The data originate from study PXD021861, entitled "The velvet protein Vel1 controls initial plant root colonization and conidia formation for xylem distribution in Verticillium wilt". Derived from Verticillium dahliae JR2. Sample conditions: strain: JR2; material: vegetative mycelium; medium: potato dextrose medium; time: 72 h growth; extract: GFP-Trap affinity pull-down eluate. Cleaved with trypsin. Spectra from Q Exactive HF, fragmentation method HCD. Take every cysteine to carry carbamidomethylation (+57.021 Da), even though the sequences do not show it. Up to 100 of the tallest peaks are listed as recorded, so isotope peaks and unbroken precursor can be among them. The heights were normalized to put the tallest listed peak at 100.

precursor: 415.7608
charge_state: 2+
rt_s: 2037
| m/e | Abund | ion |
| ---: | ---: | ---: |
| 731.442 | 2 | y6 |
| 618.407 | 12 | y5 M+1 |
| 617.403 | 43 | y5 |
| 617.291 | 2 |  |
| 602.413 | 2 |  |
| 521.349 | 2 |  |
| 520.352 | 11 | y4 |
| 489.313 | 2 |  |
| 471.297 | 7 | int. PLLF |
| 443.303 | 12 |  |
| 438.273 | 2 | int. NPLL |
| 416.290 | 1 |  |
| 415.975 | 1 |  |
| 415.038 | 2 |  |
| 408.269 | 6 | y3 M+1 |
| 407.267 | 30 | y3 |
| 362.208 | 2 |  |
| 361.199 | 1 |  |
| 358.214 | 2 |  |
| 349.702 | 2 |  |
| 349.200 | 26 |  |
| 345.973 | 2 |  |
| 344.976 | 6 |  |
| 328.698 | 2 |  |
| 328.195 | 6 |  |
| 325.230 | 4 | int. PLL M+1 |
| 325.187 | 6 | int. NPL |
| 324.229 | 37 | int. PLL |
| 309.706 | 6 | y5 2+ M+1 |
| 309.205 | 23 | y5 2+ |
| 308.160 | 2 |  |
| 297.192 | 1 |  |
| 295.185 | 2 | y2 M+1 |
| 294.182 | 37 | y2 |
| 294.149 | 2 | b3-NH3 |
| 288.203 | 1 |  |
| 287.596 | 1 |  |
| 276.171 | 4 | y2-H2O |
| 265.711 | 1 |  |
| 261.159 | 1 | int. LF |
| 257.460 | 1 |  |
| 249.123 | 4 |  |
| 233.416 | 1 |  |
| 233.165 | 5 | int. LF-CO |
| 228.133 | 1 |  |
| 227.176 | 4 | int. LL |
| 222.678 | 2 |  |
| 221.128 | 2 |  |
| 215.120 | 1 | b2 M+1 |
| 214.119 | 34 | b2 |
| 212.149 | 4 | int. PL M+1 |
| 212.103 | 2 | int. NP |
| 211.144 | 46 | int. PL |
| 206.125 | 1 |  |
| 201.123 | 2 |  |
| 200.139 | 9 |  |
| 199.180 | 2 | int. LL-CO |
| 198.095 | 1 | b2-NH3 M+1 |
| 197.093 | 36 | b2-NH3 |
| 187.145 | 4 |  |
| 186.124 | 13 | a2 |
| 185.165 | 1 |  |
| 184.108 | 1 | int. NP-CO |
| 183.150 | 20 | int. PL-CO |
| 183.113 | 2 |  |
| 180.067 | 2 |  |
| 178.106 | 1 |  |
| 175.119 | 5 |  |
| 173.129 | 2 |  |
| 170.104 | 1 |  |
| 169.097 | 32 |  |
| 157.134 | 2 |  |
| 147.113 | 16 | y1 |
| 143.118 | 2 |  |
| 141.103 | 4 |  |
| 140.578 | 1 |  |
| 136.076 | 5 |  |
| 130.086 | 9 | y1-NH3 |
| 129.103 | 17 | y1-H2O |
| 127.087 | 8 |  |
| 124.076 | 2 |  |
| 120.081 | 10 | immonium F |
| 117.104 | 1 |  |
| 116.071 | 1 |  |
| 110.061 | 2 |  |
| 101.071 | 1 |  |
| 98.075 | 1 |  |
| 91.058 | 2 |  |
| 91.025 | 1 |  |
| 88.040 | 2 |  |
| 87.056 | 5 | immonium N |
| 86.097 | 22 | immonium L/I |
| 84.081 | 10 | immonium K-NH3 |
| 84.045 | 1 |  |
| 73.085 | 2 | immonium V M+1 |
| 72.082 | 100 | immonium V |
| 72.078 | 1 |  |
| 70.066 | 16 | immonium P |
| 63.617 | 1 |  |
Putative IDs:
1) VNPLLFK | firm, 99%
Modified residues: none
Theoretical neutral mass: 829.5062 Da
Share of listed intensity explained: 76%
Bond coverage: 6 of 6
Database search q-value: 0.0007